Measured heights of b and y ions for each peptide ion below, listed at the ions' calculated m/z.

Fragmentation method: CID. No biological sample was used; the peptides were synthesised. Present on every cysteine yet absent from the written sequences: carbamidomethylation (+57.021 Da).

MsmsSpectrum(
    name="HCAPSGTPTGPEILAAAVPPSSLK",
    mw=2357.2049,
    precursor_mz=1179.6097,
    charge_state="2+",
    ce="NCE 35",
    m_z=[369.134, 531.314, 553.219, 610.240, 628.366, 709.840, 711.288, 727.435, 745.359, 780.877, 798.472, 816.396, 824.469, 865.930, 869.509, 874.993, 909.388, 914.457, 940.546, 947.020, 966.410, 995.546, 1031.065, 1053.630, 1063.463, 1106.557, 1111.080, 1166.714, 1192.505, 1305.589, 1392.810, 1418.673, 1449.831, 1489.710, 1560.748, 1631.785, 1647.932, 1730.853, 1748.979, 1806.001, 1827.906, 1990.086],
    abundance=[2, 4, 1, 12, 90, 1, 6, 6, 2, 2, 5, 2, 1, 1, 6, 2, 2, 1, 8, 1, 4, 8, 16, 6, 1, 4, 2, 2, 2, 5, 6, 5, 6, 5, 8, 11, 24, 100, 2, 2, 2, 13],
    annotation=["b3", "y5", "b5", "b6", "y6", "b14^2", "b7", "y7", "b15^2", "b16^2", "y8", "b17^2", "y17^2", "b18^2", "y9", "y18^2", "b9", "b19^2", "y10", "y20^2", "b10", "y21^2", "y22^2", "y11", "b11", "b23^2", "y23^2", "y12", "b12", "b13", "y14", "b14", "y15", "b15", "b16", "b17", "y17", "b18", "y18", "y19", "b19", "y21"]
)

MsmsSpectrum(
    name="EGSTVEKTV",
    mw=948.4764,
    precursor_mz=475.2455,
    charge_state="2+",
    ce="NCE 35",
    m_z=[187.071, 219.134, 274.103, 288.174, 338.697, 347.229, 366.182, 375.151, 382.213, 410.724, 416.706, 575.340, 603.262, 676.388, 731.357, 763.420, 820.441, 832.405],
    abundance=[5, 56, 13, 3, 44, 97, 5, 31, 18, 38, 100, 59, 8, 23, 28, 13, 5, 56],
    annotation=["b2", "y2", "b3", "y5^2", "y6^2", "y3", "b7^2", "b4", "y7^2", "y8^2", "b8^2", "y5", "b6", "y6", "b7", "y7", "y8", "b8"]
)

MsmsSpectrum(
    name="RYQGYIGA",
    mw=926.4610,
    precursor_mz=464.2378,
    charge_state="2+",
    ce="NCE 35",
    m_z=[147.076, 260.160, 320.172, 334.661, 391.203, 419.714, 423.224, 448.230, 480.245, 505.252, 608.304, 668.315, 781.399, 838.421],
    abundance=[22, 27, 4, 3, 11, 67, 2, 8, 3, 1, 2, 44, 100, 11],
    annotation=["y2", "y3", "b2", "b5^2", "b6^2", "b7^2", "y4", "b3", "y5", "b4", "y6", "b5", "b6", "b7"]
)

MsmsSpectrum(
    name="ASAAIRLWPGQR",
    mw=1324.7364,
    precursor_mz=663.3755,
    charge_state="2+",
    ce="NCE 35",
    m_z=[230.114, 285.672, 301.151, 303.178, 342.214, 360.199, 414.235, 435.253, 456.762, 457.252, 483.780, 512.290, 513.304, 548.822, 570.336, 576.320, 584.341, 627.857, 643.331, 683.420, 756.415, 869.499, 912.516, 966.552, 1023.573, 1025.600, 1096.637, 1151.632],
    abundance=[5, 2, 9, 13, 2, 4, 5, 2, 3, 59, 2, 4, 6, 21, 37, 4, 11, 15, 39, 14, 42, 100, 4, 3, 12, 1, 2, 43],
    annotation=["b3", "b6^2", "b4", "y2", "b7^2", "y3", "b5", "b8^2", "y7^2", "y4", "b9^2", "b10^2", "y8^2", "y9^2", "b6", "b11^2", "y10^2", "y11^2", "y5", "b7", "y6", "b8", "y7", "b9", "b10", "y8", "y9", "b11"]
)

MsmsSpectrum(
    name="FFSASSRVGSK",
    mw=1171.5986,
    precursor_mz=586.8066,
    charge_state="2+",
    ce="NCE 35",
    m_z=[234.145, 291.166, 295.144, 360.704, 382.176, 390.235, 396.222, 439.738, 441.727, 453.213, 470.238, 513.272, 540.245, 546.336, 633.368, 720.400, 783.378, 791.437, 878.469, 882.447, 939.468, 1025.537, 1026.500],
    abundance=[2, 5, 19, 1, 11, 9, 4, 52, 1, 1, 1, 29, 2, 6, 15, 37, 9, 24, 100, 9, 5, 3, 11],
    annotation=["y2", "y3", "b2", "y7^2", "b3", "y4", "y8^2", "y9^2", "b8^2", "b4", "b9^2", "y10^2", "b5", "y5", "y6", "y7", "b7", "y8", "y9", "b8", "b9", "y10", "b10"]
)

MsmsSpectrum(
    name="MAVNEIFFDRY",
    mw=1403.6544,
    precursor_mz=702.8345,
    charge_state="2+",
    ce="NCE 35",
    m_z=[203.085, 302.153, 338.182, 416.196, 453.209, 545.239, 600.278, 601.796, 612.298, 637.314, 658.323, 747.346, 805.391, 860.430, 952.460, 989.473, 1067.487, 1103.516, 1202.584, 1223.588, 1273.621],
    abundance=[3, 8, 11, 3, 20, 14, 49, 17, 36, 1, 20, 100, 9, 48, 6, 14, 5, 30, 11, 2, 3],
    annotation=["b2", "b3", "y2", "b4", "y3", "b5", "y4", "y9^2", "b10^2", "y10^2", "b6", "y5", "b7", "y6", "b8", "y7", "b9", "y8", "y9", "b10", "y10"]
)

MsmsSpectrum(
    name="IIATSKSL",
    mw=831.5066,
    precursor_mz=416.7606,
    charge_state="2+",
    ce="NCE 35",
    m_z=[132.102, 217.634, 219.134, 227.175, 268.158, 298.213, 303.676, 347.229, 351.213, 360.219, 399.260, 434.261, 486.292, 535.309, 606.346, 614.387, 701.419, 719.430],
    abundance=[3, 3, 18, 40, 2, 7, 3, 6, 5, 6, 29, 4, 2, 9, 100, 2, 5, 3],
    annotation=["y1", "y4^2", "y2", "b2", "y5^2", "b3", "y6^2", "y3", "b7^2", "y7^2", "b4", "y4", "b5", "y5", "y6", "b6", "b7", "y7"]
)

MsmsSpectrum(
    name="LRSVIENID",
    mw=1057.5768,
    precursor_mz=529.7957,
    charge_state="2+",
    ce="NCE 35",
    m_z=[228.650, 247.129, 270.192, 361.172, 406.735, 456.293, 463.277, 473.254, 490.214, 569.377, 603.298, 698.420, 789.399, 812.462, 925.547],
    abundance=[2, 3, 2, 2, 15, 5, 100, 2, 5, 12, 3, 8, 2, 27, 3],
    annotation=["b4^2", "y2", "b2", "y3", "b7^2", "b4", "b8^2", "y8^2", "y4", "b5", "y5", "b6", "y7", "b7", "b8"]
)

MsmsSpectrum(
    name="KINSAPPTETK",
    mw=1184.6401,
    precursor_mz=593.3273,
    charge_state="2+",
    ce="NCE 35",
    m_z=[242.186, 248.160, 257.653, 336.682, 354.706, 356.229, 377.203, 443.261, 469.751, 472.738, 478.251, 514.298, 520.275, 529.280, 575.304, 611.351, 672.356, 743.393, 809.452, 830.425, 938.494, 944.468, 1039.542, 1057.552],
    abundance=[4, 13, 2, 2, 2, 6, 8, 2, 15, 4, 8, 43, 6, 6, 100, 4, 75, 15, 8, 13, 26, 38, 8, 26],
    annotation=["b2", "y2", "b5^2", "y6^2", "b7^2", "b3", "y3", "b4", "b9^2", "y9^2", "y4", "b5", "b10^2", "y10^2", "y5", "b6", "y6", "y7", "b8", "y8", "b9", "y9", "b10", "y10"]
)

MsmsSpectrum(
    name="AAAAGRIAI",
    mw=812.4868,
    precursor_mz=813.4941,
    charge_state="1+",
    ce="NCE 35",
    m_z=[285.156, 342.177, 472.324, 498.278, 529.346, 600.383, 611.362, 671.420, 682.399, 742.457],
    abundance=[9, 9, 5, 100, 7, 9, 20, 9, 55, 2],
    annotation=["b4", "b5", "y4", "b6", "y5", "y6", "b7", "y7", "b8", "y8"]
)

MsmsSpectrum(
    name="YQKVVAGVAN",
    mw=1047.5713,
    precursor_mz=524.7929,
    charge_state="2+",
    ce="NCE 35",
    m_z=[204.098, 292.129, 303.166, 309.684, 345.203, 360.188, 373.713, 379.232, 420.224, 423.248, 431.225, 443.261, 458.766, 519.293, 530.293, 618.361, 629.362, 689.398, 746.420, 757.457, 845.488, 885.515, 916.525],
    abundance=[35, 37, 4, 1, 2, 24, 2, 2, 22, 21, 45, 6, 55, 6, 2, 56, 21, 55, 13, 71, 100, 2, 70],
    annotation=["y2", "b2", "y3", "b5^2", "b6^2", "y4", "b7^2", "y8^2", "b3", "b8^2", "y5", "y9^2", "b9^2", "b4", "y6", "b5", "y7", "b6", "b7", "y8", "b8", "y9", "b9"]
)